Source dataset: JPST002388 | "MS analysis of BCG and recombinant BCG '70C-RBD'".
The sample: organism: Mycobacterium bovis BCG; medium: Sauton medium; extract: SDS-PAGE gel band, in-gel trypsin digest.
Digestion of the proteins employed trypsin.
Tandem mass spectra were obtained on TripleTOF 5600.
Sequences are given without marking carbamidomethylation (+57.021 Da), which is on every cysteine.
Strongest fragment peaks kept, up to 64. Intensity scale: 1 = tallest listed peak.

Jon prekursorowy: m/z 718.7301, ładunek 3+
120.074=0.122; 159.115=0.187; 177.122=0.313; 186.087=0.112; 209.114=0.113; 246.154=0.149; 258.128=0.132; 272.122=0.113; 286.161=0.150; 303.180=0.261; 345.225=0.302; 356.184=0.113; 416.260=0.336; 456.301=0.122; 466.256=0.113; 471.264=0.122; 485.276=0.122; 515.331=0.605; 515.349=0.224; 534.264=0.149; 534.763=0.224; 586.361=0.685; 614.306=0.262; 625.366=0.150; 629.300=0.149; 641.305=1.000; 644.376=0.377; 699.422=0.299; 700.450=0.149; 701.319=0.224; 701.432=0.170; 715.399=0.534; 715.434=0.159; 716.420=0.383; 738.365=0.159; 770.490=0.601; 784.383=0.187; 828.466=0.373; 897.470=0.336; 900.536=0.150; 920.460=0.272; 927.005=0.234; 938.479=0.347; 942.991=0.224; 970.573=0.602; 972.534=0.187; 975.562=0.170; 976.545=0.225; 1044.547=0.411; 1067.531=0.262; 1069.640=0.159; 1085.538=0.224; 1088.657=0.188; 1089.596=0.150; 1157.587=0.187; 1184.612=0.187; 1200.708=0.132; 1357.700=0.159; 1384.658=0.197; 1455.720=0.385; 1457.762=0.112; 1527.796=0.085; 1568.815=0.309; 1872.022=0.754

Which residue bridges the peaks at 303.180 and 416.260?
The gap amounts to 113.080; the matching residue is leucine or isoleucine (L/I) at residue mass 113.084.

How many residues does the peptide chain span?
The peptide is 21 residues long.

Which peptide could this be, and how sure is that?
AHFDGLPVTFVAEAIAVLGAR, confident

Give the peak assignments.
246.15 y2
303.18 y3
416.26 y4
515.33 y5
586.36 y6
770.49 y8
970.57 y10
1069.64 y11
641.31 b6
738.37 b7
938.48 b9
1085.54 b10
1184.61 b11
1384.66 b13
1455.72 b14
1568.82 b15
286.16 y3-NH3
920.46 b9-H2O
1067.53 b10-H2O
534.26 b10-H2O^2
272.12 internal AEA

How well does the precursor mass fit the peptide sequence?
The calculated m/z equals 718.7284; accordingly, the error equals +2.4 ppm.

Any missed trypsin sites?
Missed sites: 0.

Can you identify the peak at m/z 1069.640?
m/z 1069.640 corresponds to y11, i.e. the last 11 residues (VAEAIAVLGAR), charge 1+.